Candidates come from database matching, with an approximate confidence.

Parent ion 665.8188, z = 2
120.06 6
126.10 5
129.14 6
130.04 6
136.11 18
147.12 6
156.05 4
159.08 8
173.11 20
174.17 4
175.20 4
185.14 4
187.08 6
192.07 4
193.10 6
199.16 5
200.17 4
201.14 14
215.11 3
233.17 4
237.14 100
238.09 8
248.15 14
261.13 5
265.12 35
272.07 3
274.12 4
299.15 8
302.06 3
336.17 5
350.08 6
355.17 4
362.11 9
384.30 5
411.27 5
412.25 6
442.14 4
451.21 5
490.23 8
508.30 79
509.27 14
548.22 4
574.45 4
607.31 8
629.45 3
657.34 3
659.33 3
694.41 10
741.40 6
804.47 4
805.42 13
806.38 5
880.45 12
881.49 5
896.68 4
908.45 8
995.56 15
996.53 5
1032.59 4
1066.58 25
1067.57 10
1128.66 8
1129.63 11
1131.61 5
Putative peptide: TYADWSVPYTK, probability 99%
PTMs: none
Monoisotopic mass: 1329.6241 Da
Mass error: -0.8 ppm
Protein match: Acetate--CoA ligase (acsA, F4BX06)
Organism: Methanothrix soehngenii
Interpreted peaks:
y1: 147.12
y2: 248.15
y3: 411.27
y4: 508.30
y5: 607.31
y6: 694.41
y7: 880.45
y8: 995.56
y9: 1066.58
b2: 265.12
b3: 336.17
b4: 451.21
y1-H2O: 129.14
y4-H2O: 490.23
b7-H2O: 805.42
a2: 237.14
Imm-Y: 136.11
Imm-W: 159.08
y4 isotope: 509.27
b7-H2O isotope: 806.38
y7 isotope: 881.49
y8 isotope: 996.53
y9 isotope: 1067.57

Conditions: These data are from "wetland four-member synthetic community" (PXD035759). Sample details: organism: Ruminiclostridium cellulolyticum + Desulfovibrio vulgaris + Methanospirillum hungatei + Methanosaeta concilii; strain: H10 + Hildenborough + JF-1 + GP6; material: cells (quad-culture cell pellet); medium: modified VM medium with 10 g/L cellulose. Digestion protease: trypsin. Peptides were fragmented with HCD and the spectra were recorded on LTQ Orbitrap Elite. Fragment m/z values are accurate only to about 0.5.